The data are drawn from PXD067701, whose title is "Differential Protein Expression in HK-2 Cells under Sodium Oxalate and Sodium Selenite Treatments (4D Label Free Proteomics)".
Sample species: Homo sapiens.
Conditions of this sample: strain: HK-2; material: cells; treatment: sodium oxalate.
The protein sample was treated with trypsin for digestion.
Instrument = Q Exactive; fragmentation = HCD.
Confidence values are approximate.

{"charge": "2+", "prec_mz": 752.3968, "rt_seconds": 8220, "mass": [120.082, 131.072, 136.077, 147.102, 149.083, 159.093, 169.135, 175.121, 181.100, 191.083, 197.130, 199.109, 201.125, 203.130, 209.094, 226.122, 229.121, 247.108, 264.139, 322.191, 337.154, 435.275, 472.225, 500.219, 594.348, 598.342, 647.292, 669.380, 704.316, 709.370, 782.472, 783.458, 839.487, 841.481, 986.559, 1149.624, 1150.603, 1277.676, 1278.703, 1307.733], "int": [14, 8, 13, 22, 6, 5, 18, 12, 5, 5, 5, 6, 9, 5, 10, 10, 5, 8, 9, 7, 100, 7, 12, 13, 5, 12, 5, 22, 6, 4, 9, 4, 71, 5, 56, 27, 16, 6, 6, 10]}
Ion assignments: y1 = 175.12, y2 = 322.19, y3 = 435.28, y4 = 598.34, y5 = 669.38, y6 = 782.47, y7 = 839.49, y8 = 986.56, y9 = 1149.62, y10 = 1277.68, b2-H2O = 209.09, b3-H2O = 337.15, b4-H2O = 500.22, b5-H2O = 647.29, b6-H2O = 704.32, a2 = 199.11, internal-PQ = 226.12, immonium F = 120.08, immonium Y = 136.08
Proposed sequence: EPQYFGLAYLFR (99%)
Elemental formula: C74H102N16O18
Monoisotopic mass: 1502.7558 Da
Error: +15.4 ppm
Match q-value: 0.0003
Protein: Leucine-rich PPR motif-containing protein, mitochondrial (LRPPRC, P42704)
Organism: Homo sapiens
Precursor neutral mass: 1502.779 Da